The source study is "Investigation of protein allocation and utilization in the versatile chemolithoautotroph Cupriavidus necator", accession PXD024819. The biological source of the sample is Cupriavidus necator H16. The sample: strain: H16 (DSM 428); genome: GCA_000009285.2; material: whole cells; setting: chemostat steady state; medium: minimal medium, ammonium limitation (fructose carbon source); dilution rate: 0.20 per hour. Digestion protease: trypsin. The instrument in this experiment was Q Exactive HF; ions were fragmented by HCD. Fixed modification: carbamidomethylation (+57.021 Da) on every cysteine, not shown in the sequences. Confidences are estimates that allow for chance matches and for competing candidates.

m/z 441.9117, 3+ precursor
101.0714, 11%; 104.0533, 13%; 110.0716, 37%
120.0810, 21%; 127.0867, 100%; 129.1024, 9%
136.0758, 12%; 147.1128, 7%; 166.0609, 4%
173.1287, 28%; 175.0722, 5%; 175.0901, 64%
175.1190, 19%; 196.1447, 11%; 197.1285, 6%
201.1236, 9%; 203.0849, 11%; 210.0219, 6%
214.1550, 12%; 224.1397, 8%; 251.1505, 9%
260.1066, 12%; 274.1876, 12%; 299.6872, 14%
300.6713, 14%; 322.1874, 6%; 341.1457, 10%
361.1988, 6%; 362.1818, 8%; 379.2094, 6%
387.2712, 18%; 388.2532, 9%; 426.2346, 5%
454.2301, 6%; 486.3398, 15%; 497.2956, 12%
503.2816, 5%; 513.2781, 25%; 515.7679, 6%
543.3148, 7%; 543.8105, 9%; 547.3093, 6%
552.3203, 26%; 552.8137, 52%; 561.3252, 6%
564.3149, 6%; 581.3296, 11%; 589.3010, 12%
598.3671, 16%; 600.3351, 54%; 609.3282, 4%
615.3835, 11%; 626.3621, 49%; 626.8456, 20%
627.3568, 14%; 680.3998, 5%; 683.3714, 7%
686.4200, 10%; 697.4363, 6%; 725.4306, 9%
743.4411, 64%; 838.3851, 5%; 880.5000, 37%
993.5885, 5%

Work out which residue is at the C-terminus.
Arginine, i.e. R.

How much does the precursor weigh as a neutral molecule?
The expression (m/z − 1.00728) × 3 evaluates to 1322.713 Da.

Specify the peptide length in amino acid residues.
Peptide length = 12 residues.

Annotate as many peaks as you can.
immonium Q at 101.0714 | immonium M at 104.0533 | immonium H at 110.0716 | a_2 at 175.0901 | y_1 at 175.1190 | b_2 at 203.0849 | internal IH at 251.1505 | internal MQ at 260.1066 | y_2 at 274.1876 | internal QIH at 379.2094 | y_3 at 387.2712 | y_4 at 486.3398 | y_9++ at 497.2956 | y_10-H2O++ at 552.3203 | y_10-NH3++ at 552.8137 | y_10++ at 561.3252 | y_5 at 615.3835 | y_11++ at 626.8456 | y_6 at 686.4200 | y_7-H2O at 725.4306 | y_7 at 743.4411 | b_8 at 838.3851 | y_8 at 880.5000 | y_9 at 993.5885

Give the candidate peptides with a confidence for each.
1. AMQIHGAEVLVR (99%)
Another precursor seems to contribute: LRDQLVPDGALK, charge 3, m/z 442.26; its peaks: y_1 at 147.1128 | y_4 at 388.2532 | y_5 at 503.2816 | b_4 at 513.2781 | y_6 at 600.3351 | b_5 at 626.3621